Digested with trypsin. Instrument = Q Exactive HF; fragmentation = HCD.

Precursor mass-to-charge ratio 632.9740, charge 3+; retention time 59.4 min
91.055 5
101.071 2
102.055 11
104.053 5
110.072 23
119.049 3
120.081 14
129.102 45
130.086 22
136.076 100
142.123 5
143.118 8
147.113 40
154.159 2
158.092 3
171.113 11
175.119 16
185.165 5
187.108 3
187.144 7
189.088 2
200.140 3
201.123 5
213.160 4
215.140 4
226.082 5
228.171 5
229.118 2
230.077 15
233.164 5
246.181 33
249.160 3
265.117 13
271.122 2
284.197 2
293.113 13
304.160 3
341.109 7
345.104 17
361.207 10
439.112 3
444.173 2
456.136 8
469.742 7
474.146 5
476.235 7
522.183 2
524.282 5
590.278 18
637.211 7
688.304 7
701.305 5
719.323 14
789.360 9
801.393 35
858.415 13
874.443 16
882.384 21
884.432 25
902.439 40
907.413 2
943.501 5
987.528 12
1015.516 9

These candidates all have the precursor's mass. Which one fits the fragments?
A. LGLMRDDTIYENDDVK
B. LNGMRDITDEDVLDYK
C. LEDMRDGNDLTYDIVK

(A)

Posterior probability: 99%
Fragment matches:
  136.076 Y immonium
  129.102 y1-18
  147.113 y1
  902.439 b8
  801.393 b7
  246.181 y2
  884.432 b8-18
  130.086 y1-17
  882.384 y7
  590.278 y5
  345.104 internal NDD
  874.443 a8
  230.077 internal ND
  719.323 y6
  265.117 internal YE-28
  293.113 internal YE
  987.528 a9
  171.113 b2
  102.055 E immonium
  361.207 y3
  1015.516 b9
  143.118 a2
  187.144 internal TI-28
  476.235 y4
  474.146 internal ENDD
  701.305 y6-18
  104.053 M immonium
  228.171 y2-18
  215.140 internal TI
  522.183 internal YEND
  444.173 internal NDDV
  284.197 b3